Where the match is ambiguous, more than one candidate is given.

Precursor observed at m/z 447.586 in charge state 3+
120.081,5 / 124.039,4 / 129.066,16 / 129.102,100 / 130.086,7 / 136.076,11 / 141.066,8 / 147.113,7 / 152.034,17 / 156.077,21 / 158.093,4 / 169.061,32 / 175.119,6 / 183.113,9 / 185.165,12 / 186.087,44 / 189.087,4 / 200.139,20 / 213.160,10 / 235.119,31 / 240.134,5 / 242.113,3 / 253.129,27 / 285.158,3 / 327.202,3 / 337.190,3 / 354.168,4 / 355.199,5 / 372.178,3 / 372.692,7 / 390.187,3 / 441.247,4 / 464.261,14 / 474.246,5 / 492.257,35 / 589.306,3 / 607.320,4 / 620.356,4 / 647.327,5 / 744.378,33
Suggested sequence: GQVLAKPGSIHPH
Conf.: very high
Modified residues: none | Elemental formula: C60H97N19O16 | Theoretical neutral mass: 1339.7361 Da | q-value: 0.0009 | From protein: Elongation factor Tu (tuf, Q73PN3) | Residues: 291-303 | Taxon: Treponema denticola | Observed mass: 1339.736 Da | Stretches of unproven order: G1-Q2, L4-K6, G8-I10
Ion assignments:
156.077,y1
253.129,y2
390.187,y3
647.327,y6
744.378,y7
372.692,y7++
186.087,b2
285.158,b3
235.119,y2-H2O
372.178,y3-H2O
169.061,b2-NH3
158.093,a2
242.113,int. PGS
355.199,int. PGSI
492.257,int. PGSIH
589.306,int. PGSIHP

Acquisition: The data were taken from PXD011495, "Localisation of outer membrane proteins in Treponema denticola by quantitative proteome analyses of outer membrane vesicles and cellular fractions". Sampled organism(s): Treponema denticola ATCC 35405. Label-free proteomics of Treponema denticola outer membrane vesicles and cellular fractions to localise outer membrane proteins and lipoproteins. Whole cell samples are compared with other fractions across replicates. Sample conditions: strain: ATCC 35405. Proteins were subjected to digestion with trypsin. Source instrument: Q Exactive.